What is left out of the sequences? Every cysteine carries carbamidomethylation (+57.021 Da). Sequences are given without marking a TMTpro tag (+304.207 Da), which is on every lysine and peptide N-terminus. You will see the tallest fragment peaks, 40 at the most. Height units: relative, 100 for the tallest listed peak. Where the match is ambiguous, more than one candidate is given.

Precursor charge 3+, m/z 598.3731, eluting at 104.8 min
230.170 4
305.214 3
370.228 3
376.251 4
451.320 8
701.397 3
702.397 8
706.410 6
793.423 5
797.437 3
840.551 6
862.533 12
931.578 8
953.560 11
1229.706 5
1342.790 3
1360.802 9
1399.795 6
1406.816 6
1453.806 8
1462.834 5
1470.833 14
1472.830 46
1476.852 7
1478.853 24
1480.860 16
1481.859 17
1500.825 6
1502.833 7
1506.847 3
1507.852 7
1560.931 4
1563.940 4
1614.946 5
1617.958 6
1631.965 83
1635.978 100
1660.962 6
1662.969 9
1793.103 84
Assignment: not identified
Observed mass: 1792.097 Da

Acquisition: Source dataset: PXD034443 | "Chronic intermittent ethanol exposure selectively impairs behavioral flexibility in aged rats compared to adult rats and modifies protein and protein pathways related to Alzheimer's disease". The biological source of the sample is Rattus norvegicus. Sample details: material: hippocampus; time: aged (70 weeks old at start); tmt mix: ethanol gavage and water gavage rats; fraction: 2. Cleaved with trypsin. The instrument was Q Exactive HF.